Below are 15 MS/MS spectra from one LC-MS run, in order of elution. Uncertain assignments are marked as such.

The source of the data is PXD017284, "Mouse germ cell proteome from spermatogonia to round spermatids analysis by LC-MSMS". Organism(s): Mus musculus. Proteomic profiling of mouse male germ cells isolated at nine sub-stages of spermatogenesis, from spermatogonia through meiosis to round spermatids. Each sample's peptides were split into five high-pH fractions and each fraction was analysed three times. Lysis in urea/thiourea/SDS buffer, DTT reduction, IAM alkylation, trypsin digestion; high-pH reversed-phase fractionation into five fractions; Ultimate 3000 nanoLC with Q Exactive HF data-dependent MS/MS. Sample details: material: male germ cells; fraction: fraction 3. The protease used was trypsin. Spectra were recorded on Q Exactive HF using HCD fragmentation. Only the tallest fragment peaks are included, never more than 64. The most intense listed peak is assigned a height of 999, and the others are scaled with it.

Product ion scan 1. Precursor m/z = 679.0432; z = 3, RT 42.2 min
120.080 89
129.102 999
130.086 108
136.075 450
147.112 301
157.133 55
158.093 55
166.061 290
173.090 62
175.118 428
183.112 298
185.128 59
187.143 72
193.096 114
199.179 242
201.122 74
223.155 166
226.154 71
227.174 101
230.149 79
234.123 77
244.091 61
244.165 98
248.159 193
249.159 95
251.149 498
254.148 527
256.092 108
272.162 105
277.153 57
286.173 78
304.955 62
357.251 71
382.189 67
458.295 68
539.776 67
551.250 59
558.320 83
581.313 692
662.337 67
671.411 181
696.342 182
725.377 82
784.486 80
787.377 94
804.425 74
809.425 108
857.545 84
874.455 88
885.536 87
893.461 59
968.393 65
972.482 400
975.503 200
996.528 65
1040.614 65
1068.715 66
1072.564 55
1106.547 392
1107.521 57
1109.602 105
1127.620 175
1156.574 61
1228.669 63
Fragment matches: 129.102 y1-H2O; 147.112 y1; 671.411 y6; 130.086 y1-NH3; 244.165 y2; 885.536 y8; 558.320 y5; 725.377 b7; 784.486 y7; 804.425 b8-H2O; 226.154 b2; 539.776 b11^2; 893.461 b9
Assignment: KPPVSDTPANAATLIGEKPK as its M+1 isotope
Estimated confidence: fairly high
Formula: C90H152N24O29; Bond coverage: 10 of 19; Protein: DNA excision repair protein ERCC-6 (Ercc6, F8VPZ5)

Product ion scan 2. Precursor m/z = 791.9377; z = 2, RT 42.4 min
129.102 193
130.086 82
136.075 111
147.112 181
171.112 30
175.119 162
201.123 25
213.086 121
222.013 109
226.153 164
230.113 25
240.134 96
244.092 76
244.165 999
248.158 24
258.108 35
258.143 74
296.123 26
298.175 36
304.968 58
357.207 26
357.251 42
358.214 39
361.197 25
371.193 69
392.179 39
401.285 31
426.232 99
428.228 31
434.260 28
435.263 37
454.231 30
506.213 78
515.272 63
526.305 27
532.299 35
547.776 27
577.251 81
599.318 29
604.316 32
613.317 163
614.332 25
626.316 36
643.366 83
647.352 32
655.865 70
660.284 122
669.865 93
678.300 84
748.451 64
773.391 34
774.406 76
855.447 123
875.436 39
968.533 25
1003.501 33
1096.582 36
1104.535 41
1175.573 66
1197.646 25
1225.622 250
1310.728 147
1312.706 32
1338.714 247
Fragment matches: 244.165 y2; 1225.622 b10; 1338.714 b11; 129.102 y1-H2O; 147.112 y1; 226.153 y2-H2O; 613.317 b10^2; 1310.728 y11-H2O; 855.447 b7; 213.086 int. PD; 669.865 b11^2; 643.366 b5; 130.086 y1-NH3; 655.865 y11-H2O^2; 371.193 int. IQE; 515.272 b4; 357.251 y3; 1096.582 b9; 258.108 int. QE; 604.316 b10-H2O^2; 428.228 b7^2; 454.231 int. PDIQ; 599.318 y10-NH3^2; 968.533 b8; 230.113 int. QE-CO; 1197.646 y10-NH3
Assignment: RPNFKPDIQEIPK as its M+1 isotope
Estimated confidence: high
Formula: C72H116N20O20; Bond coverage: 8 of 12; Protein: Wings apart-like protein homolog (Wapl, Q65Z40)

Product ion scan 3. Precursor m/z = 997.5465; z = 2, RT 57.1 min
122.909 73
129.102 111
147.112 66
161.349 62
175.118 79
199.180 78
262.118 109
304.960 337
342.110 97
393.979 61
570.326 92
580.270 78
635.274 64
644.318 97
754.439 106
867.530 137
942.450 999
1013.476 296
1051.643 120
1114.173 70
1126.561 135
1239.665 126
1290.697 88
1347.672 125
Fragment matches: 942.450 y10; 1013.476 y11; 867.530 b8; 1126.561 y12; 1239.665 y13; 1051.643 b10; 129.102 y1-H2O; 754.439 b7; 644.318 y6; 570.326 b5; 147.112 y1
Assignment: KLQAEALLLAPGSGPPSSEK as its M+1 isotope
Estimated confidence: fairly high
Formula: C88H149N23O29; Bond coverage: 7 of 19; Protein: ATP-dependent DNA helicase DDX11 (Ddx11, Q6AXC6)

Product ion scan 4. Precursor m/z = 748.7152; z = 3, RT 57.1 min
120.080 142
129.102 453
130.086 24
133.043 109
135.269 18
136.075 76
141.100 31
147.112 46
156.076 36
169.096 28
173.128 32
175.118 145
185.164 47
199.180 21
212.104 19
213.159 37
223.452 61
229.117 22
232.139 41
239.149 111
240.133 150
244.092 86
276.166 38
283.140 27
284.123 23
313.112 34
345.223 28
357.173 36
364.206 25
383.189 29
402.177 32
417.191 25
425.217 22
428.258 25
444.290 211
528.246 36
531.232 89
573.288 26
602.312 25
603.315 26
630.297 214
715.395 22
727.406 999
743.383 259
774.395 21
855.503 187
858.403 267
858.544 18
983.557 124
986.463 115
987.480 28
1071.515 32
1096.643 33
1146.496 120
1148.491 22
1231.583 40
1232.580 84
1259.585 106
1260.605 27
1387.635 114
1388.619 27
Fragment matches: 727.406 y7; 858.403 b7; 743.383 b6; 630.297 b5; 444.290 y4; 855.503 y8; 175.118 y1; 983.557 y9; 1146.496 b9; 986.463 b8; 1387.635 b11; 133.043 immonium C(cam); 1259.585 b10; 531.232 b4; 244.092 int. EN; 1232.580 a10 iso1; 185.164 int. VI-CO; 232.139 y2; 1231.583 a10; 213.159 int. VI; 357.173 int. IDQ; 1096.643 y10; 402.177 int. QC(cam)L; 141.100 int. PA-CO; 383.189 int. PADV; 345.223 y3; 169.096 int. PA; 417.191 b3; 428.258 y8^2; 364.206 y7^2; 284.123 int. PAD; 229.117 int. ID
Assignment: RMENVIDQC(cam)LQKPADVIGR as its M+2 isotope
Estimated confidence: high
Formula: C93H160N30O30S2; Bond coverage: 14 of 18; Protein: Anaphase-promoting complex subunit 4 (Anapc4, Q91W96)

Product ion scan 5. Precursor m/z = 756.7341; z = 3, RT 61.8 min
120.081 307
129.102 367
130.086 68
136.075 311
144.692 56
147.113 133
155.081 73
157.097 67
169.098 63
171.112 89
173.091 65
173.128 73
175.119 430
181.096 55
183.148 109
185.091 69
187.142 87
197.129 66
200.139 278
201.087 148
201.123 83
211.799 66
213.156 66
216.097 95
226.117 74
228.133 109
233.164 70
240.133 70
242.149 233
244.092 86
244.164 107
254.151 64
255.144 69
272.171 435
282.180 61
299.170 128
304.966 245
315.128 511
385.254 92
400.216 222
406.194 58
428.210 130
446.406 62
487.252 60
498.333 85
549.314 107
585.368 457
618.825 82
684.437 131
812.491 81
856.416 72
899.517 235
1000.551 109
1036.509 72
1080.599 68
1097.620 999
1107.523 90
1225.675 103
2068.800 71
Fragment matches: 1097.620 y10; 315.128 b3; 585.368 y5; 272.171 y2; 175.119 y1; 200.139 int. NI-CO; 899.517 y8; 242.149 int. IQ; 400.216 a4; 201.087 b2; 684.437 y6; 428.210 b4; 228.133 int. NI; 1000.551 y9; 549.314 y10^2; 1225.675 y11; 216.097 int. QS; 385.254 y3; 244.092 int. EN; 498.333 y4; 201.123 int. SL; 812.491 y7; 226.117 int. QP; 173.128 int. SL-CO; 255.144 y2-NH3; 1080.599 y10-NH3; 173.091 a2
Assignment: AENIQSGTLQQPTSQVSLLPR as its M+1 isotope
Estimated confidence: high
Formula: C96H163N29O34; Bond coverage: 14 of 20; Protein: Kelch-like protein 11 (Klhl11, Q8CE33)

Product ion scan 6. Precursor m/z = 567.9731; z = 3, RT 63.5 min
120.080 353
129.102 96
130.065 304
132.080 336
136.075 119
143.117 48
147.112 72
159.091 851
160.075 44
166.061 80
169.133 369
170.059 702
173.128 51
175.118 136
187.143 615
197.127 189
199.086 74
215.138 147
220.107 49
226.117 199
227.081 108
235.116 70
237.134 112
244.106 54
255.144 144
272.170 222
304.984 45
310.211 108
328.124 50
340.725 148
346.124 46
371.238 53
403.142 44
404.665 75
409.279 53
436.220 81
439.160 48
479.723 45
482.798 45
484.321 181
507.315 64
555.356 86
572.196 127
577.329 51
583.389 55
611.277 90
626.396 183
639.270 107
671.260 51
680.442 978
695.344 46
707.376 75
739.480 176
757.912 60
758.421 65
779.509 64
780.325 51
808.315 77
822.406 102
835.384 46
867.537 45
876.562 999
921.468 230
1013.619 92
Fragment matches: 876.562 y8; 680.442 y6; 159.091 immonium W; 272.170 y2; 484.321 y4; 340.725 y6^2; 255.144 y2-NH3; 175.118 y1; 310.211 int. PVL; 1013.619 y9; 779.509 y7; 507.315 y9^2; 757.912 y14^2; 583.389 y5; 244.106 b2; 409.279 int. VPVL; 371.238 y3; 346.124 int. TED; 403.142 int. GTED
Assignment: WGTEDVHPVPVLVPR as its M+1 isotope
Estimated confidence: high
Formula: C79H121N21O21; Bond coverage: 11 of 14

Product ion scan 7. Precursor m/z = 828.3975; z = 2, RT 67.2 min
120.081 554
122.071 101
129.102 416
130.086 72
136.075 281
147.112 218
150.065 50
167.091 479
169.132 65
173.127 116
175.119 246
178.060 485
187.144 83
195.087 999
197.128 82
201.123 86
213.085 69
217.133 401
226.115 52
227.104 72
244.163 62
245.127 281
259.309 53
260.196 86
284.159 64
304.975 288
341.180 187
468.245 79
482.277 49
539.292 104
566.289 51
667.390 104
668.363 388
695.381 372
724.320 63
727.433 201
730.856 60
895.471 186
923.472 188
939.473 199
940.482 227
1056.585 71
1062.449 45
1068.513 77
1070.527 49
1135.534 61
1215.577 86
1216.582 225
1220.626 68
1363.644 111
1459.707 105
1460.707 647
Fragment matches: 195.087 b2; 1460.707 y12 iso1; 120.081 immonium F; 167.091 a2; 668.363 y5; 175.119 y1; 940.482 y8 iso1; 1216.582 y10 iso1; 939.473 y8; 1459.707 y12; 1215.577 y10; 1068.513 y9; 482.277 y4
Assignment: GHPFFEGVDWGHIR as its M+2 isotope
Estimated confidence: high
Formula: C78H104N22O19; Bond coverage: 7 of 13; Protein: Serine/threonine-protein kinase 38-like (Stk38l, Q7TSE6)

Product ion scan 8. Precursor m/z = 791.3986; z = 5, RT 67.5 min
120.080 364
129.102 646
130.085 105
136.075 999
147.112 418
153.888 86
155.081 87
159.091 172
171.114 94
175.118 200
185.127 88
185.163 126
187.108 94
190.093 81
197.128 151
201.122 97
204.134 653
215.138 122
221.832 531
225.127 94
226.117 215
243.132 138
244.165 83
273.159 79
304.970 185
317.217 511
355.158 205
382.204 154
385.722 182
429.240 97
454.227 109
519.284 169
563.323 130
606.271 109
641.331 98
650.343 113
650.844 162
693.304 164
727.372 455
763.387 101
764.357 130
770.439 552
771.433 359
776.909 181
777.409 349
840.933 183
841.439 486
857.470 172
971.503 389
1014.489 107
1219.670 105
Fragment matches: 136.075 immonium Y; 204.134 y2; 129.102 y1-H2O; 770.439 y7; 317.217 y3; 841.439 b15^2 iso1; 727.372 b13^2; 147.112 y1; 971.503 y9; 120.080 immonium F; 777.409 b14^2 iso1; 226.117 int. PQ; 355.158 int. PQE; 840.933 b15^2; 385.722 y7^2; 776.909 b14^2; 857.470 y8; 650.844 b11^2 iso1; 197.128 int. LT-H2O; 243.132 int. LE; 215.138 int. LT; 650.343 b11^2; 454.227 int. PQEV; 1014.489 y19^2; 130.085 y1-NH3; 641.331 b11-H2O^2; 429.240 y8^2; 171.114 int. LG; 187.108 b2; 155.081 int. PG
Assignment: VSM(ox)KPEFLHLTPGVQLETGGDHLGQQYNSPQEVIGK as its M+3 isotope
Estimated confidence: medium
Alternatives: VSMKPEFLHLTP(ox)GVQLETGGDHLGQQYNSPQEVIGK as its M+3 isotope, very low
Protein: Uridine 5'-monophosphate synthase (Umps, P13439)

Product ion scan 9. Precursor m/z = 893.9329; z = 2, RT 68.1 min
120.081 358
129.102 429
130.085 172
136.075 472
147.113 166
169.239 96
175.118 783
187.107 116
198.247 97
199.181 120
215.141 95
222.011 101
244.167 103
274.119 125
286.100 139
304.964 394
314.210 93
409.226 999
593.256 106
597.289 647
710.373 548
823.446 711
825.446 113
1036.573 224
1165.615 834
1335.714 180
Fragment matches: 409.226 y3; 1165.615 y10; 175.118 y1; 823.446 y7; 597.289 y5; 710.373 y6; 1036.573 y9; 1335.714 y12; 286.100 b3-H2O
Assignment: SSEM(ox)GIENVILGMPHR as its M+1 isotope
Estimated confidence: high
Formula: C74H124N22O25S2; Bond coverage: 8 of 15; Protein: 2-oxoglutarate dehydrogenase-like, mitochondrial (Ogdhl, E9Q7L0)

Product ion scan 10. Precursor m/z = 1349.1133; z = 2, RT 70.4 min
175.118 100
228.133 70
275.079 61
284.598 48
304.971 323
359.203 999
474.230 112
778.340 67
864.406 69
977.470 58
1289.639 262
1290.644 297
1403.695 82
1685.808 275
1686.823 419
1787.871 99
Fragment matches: 359.203 y3; 1686.823 y15 iso1; 1290.644 y11 iso1; 1685.808 y15; 1289.639 y11; 474.230 y4; 175.118 y1; 1403.695 y12; 228.133 b3; 864.406 y7; 275.079 int. GC(cam)G
Assignment: GAVFEGC(cam)GMTPNANPSQIYNIDPSR as its M+2 isotope
Estimated confidence: fairly high
Formula: C114H175N33O39S2; Bond coverage: 8 of 24; Protein: Serine--tRNA ligase, mitochondrial (Sars2, Q9JJL8)

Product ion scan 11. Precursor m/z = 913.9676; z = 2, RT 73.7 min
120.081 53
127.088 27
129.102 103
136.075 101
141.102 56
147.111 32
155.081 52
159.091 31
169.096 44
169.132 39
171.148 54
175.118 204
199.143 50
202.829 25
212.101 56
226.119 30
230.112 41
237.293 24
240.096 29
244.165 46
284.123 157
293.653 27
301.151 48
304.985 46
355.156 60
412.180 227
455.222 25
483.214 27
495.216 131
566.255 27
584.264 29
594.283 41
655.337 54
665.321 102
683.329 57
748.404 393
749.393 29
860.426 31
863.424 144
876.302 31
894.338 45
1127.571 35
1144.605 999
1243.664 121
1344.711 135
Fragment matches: 1144.605 y10; 748.404 y6; 412.180 int. PGEQ; 175.118 y1; 284.123 int. PGE; 863.424 y7; 1344.711 y12; 1243.664 y11; 665.321 b7-H2O; 355.156 b4; 683.329 b7; 212.101 int. QT-H2O; 141.102 a2; 655.337 a7; 120.081 immonium F; 155.081 int. PG; 169.096 b2; 230.112 int. QT; 1127.571 y10-NH3; 226.119 b3; 584.264 b6; 483.214 b5; 566.255 b6-H2O; 455.222 a5
Assignment: APGEQTVPALN(deam)LQNAFR
Estimated confidence: medium
Alternatives: APGEQTVPALNLQN(deam)AFR, very low

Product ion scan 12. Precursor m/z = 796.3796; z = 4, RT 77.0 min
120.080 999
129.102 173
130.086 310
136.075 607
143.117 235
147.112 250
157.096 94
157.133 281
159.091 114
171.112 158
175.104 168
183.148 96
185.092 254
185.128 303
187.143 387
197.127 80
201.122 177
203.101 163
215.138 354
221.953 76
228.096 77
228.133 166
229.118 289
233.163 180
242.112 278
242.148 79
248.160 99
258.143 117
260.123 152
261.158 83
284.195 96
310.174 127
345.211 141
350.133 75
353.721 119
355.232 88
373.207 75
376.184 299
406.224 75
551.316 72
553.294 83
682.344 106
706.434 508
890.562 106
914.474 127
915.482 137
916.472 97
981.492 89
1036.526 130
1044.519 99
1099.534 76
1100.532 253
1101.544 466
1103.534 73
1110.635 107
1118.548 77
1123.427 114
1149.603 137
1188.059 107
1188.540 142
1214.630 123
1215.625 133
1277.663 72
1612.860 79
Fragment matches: 120.080 immonium F; 136.075 immonium Y; 1101.544 y9-NH3; 130.086 y1-NH3; 185.128 b2; 157.133 a2; 242.112 int. SAT-H2O; 1100.532 y9-H2O; 147.112 y1; 129.102 y1-H2O; 260.123 int. SAT; 258.143 int. SGL; 159.091 immonium W; 1188.059 y20^2; 682.344 y6; 248.160 y2; 981.492 y8; 553.294 y5; 1118.548 y9; 406.224 y4
Assignment: IATTSGLYGTNLM(ox)EHTEIDHWLEFSATK as its M+1 isotope
Estimated confidence: fairly high
Formula: C141H213N35O47S; Bond coverage: 9 of 27; Protein: Bifunctional glutamate/proline--tRNA ligase (Eprs1, Q8CGC7)

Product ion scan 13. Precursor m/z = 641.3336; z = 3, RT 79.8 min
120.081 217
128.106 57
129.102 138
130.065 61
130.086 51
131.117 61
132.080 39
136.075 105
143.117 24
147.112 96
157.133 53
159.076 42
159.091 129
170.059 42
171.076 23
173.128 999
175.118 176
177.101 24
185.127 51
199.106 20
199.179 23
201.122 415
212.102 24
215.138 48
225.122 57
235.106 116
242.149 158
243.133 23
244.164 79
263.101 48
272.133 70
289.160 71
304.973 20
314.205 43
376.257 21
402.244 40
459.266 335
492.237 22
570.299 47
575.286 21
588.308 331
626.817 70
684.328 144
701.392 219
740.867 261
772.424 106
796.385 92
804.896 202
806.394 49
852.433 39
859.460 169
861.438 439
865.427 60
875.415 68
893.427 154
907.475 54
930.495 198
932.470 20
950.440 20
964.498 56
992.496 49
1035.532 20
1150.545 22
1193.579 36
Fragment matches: 173.128 a2; 861.438 y16^2; 201.122 b2; 459.266 y4; 588.308 y5; 740.867 y14^2; 701.392 y6; 804.896 y15^2; 930.495 y9; 175.118 y1; 859.460 y8; 242.149 int. LQ; 893.427 b8; 684.328 y13^2; 772.424 y7; 796.385 y15-NH3^2; 289.160 y2; 272.133 y2-NH3; 875.415 b8-H2O; 225.122 int. LE-H2O; 964.498 a9; 157.133 int. AL-CO; 185.127 int. AL; 806.394 b7; 992.496 b9; 215.138 int. LE-CO; 570.299 y5-H2O; 314.205 b3; 159.076 int. AS; 402.244 y3; 852.433 y16-H2O^2; 243.133 int. LE; 492.237 int. LQID(na)
Assignment: TVLQIDNSVASALEGINR, carrying a sodium ion in place of a proton (+21.982 Da) at an undetermined site
Estimated confidence: fairly high
Protein: Mitochondrial import receptor subunit TOM34 (Tomm34, Q9CYG7)

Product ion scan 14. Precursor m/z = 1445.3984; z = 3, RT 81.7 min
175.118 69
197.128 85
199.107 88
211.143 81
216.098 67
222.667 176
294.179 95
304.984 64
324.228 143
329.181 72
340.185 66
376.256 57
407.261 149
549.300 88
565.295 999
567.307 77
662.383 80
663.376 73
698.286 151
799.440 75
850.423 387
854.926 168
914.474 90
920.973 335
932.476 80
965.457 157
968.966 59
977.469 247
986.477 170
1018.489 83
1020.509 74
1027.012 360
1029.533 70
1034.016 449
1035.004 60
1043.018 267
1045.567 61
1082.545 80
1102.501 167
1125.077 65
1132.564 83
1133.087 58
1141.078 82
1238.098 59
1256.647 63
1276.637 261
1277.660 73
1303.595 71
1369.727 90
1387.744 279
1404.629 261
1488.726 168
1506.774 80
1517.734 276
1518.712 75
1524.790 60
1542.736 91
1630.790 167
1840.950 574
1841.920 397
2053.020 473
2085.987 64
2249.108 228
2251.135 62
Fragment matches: 565.295 y5; 1840.950 y17; 2053.020 y19; 1034.016 b18-H2O^2; 850.423 y8; 1027.012 y19^2; 920.973 y17^2; 1387.744 b12; 1517.734 y14; 1043.018 b18^2; 1404.629 y13; 977.469 b17-H2O^2; 2249.108 y21; 986.477 b17^2; 854.926 b15-H2O^2; 1630.790 y15; 1102.501 y10; 965.457 y9; 407.261 int. LPVP; 324.228 int. PIL; 294.179 int. PVP; 1369.727 b12-H2O; 914.474 b8-H2O; 549.300 b5-H2O; 199.107 a2; 197.128 int. PV; 1132.564 b20-NH3^2; 1018.489 y19-NH3^2; 1141.078 b20^2; 211.143 int. PI; 932.476 b8; 662.383 b6-H2O; 1506.774 b27-H2O^2; 1082.545 b19-H2O^2; 567.307 b5; 799.440 b7-H2O; 663.376 b6-NH3; 329.181 int. LTN; 1303.595 y12; 216.098 int. TN; 340.185 b3; 1125.077 y21^2; 1256.647 b11-H2O; 1045.567 b9; 1524.790 b13; 1238.098 b22-H2O^2
Assignment: EPILNIHDLTQIHSDMNLPVPDPILLTNSHDGLDGPTYK as its M+1 isotope
Estimated confidence: fairly high
Formula: C192H302N50O62S; Bond coverage: 18 of 38; Protein: Proteasome activator complex subunit 3 (Psme3, P61290)

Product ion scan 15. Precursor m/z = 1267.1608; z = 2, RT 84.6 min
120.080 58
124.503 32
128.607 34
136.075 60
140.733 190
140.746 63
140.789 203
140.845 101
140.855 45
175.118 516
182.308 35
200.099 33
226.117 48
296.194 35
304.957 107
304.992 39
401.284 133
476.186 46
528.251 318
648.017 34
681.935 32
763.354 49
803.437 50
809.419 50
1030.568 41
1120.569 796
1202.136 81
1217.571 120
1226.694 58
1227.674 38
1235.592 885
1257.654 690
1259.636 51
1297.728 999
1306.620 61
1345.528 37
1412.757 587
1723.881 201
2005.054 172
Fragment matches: 1297.728 y12; 1235.592 b11; 1120.569 b10; 1257.654 precursor-H2O^2; 1412.757 y13; 175.118 y1; 528.251 b4; 1723.881 y16; 2005.054 y19; 401.284 y3; 1217.571 b11-H2O; 1202.136 y22^2; 1306.620 b12; 1226.694 y11; 809.419 b7; 803.437 y7; 1030.568 y9; 296.194 int. PVV
Assignment: ENQRPLAPVDDAPVVQMAAEILR as its M+1 isotope
Estimated confidence: fairly high
Formula: C109H182N32O35S; Bond coverage: 10 of 22; Protein: Transforming acidic coiled-coil-containing protein 3 (Tacc3, Q9JJ11)